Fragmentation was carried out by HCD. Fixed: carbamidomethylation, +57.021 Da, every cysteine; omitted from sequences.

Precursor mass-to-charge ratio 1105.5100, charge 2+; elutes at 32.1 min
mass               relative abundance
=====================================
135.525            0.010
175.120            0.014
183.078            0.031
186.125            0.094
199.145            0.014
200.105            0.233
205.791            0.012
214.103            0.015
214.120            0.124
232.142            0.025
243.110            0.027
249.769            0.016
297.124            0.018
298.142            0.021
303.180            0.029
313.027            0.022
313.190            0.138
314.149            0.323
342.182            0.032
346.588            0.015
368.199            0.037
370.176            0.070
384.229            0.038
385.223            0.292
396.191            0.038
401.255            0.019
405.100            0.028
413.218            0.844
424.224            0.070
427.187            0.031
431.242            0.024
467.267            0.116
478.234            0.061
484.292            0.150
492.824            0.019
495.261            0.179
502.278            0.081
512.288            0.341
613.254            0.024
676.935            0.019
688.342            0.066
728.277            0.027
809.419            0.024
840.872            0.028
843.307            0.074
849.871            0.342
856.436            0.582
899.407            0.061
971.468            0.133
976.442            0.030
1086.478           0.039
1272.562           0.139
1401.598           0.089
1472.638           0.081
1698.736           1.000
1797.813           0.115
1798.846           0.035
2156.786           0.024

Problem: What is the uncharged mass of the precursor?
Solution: 2209.005 Da. Working: subtract the proton mass 1.00728 from the m/z, then multiply by 2.

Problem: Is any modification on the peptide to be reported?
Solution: No modifications to list.

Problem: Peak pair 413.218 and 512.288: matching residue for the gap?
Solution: A residue mass of 99.068, that of valine (V), matches the observed gap of 99.070.

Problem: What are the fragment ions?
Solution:
y(17): 1698.736
b(4): 413.218
y(9): 856.436
y(17)(2+): 849.871
b(5): 512.288
b(3): 314.149
a(4): 385.223
b(2): 200.105
b(5)-NH3: 495.261
a(5): 484.292
y(13): 1272.562
internal NVV: 313.190
y(10): 971.468
internal NV: 214.120
y(18): 1797.813
internal NV-CO: 186.125
y(14): 1401.598
y(5): 502.278
y(15): 1472.638
y(7): 688.342
y(18)(2+): 899.407
y(11): 1086.478
b(4)-NH3: 396.191
internal QNV: 342.182
internal PEAE: 427.187
b(2)-NH3: 183.078
y(3): 303.180
y(17)-H2O(2+): 840.872
internal QN: 243.110
y(2): 232.142
y(4): 431.242
b(8): 809.419
internal PEAEGE: 613.254
internal PEA: 298.142
b(3)-NH3: 297.124
internal VV: 199.145
y(1): 175.120

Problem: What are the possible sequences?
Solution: AQNVVPEAEGEDDPAGEAQAGR
Confidence in the match: very strong

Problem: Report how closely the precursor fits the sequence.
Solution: From the calculated m/z, 1105.5014, an error of +7.7 ppm follows.